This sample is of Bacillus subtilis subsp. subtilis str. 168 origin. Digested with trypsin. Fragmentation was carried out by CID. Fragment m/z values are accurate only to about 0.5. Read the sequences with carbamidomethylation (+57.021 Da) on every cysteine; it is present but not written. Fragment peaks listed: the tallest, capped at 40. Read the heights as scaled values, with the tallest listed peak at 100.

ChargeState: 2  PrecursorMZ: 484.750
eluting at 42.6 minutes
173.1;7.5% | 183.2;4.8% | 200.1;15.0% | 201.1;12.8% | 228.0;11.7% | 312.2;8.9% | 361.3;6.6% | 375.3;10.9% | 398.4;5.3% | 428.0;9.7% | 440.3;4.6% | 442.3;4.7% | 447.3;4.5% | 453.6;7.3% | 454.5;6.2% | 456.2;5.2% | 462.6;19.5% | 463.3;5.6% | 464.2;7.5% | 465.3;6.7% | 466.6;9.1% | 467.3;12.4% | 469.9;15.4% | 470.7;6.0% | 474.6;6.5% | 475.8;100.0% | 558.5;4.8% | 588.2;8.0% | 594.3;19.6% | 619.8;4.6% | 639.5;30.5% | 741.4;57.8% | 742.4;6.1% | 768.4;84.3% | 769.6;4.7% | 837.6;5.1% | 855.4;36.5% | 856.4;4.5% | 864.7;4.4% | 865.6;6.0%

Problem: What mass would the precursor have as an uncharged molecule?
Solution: Subtract 1.00728 from the m/z and multiply the result by 2: 967.485 Da.

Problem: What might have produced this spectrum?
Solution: LSEYDTLK
Estimated confidence: near certain

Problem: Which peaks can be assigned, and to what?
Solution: 475.8 -> prec-H2O++; 768.4 -> y6+; 855.4 -> y7+; 639.5 -> y5+; 312.2 -> b3-H2O+; 173.1 -> a2+; 361.3 -> y3+; 837.6 -> y7-H2O+; 183.2 -> b2-H2O+; 769.6 -> y6+ M+1; 856.4 -> y7+ M+1

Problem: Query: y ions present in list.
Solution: y3, y5, y6 and y7.

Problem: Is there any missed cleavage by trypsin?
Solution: The peptide contains none.